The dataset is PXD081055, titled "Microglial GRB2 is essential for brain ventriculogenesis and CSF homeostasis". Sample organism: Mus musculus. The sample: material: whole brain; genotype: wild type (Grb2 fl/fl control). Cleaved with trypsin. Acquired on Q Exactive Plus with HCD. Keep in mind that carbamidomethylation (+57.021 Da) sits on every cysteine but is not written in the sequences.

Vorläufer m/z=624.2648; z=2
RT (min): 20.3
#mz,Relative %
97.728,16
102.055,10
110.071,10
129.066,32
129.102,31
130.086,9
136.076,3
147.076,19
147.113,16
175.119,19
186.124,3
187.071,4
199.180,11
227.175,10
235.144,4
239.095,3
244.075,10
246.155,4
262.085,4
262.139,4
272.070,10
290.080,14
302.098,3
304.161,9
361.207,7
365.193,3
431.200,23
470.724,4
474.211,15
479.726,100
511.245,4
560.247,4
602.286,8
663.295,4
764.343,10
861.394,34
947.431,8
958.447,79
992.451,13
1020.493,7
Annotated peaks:
| m/z | ion |
|---|---|
| 175.119 | y1 +R |
| 304.161 | y2 +E |
| 663.295 | y5 +ETE |
| 764.343 | y6 +T |
| 861.394 | y7 +P |
| 431.200 | y7^2 |
| 958.447 | y8 +P |
| 479.726 | y8^2 |
| 290.080 | b2 +EC |
| 470.724 | y8-18^2 |
| 272.070 | b2-18 |
| 102.055 | a1 |
| 262.085 | a2 |
Best hit: ECPPTETEER (prob. 0.99)
Formula: C49H78N14O22S
Theoretical neutral mass: 1246.5136 Da
Intensity explained: 55%
Bonds covered: 6 of 9
Source protein: Malonyl-CoA decarboxylase, mitochondrial (Mlycd, Q99J39)
Residues: 270-279
Protein's organism: Mus musculus
Stretches of unproven order: E1-C2, E6-E8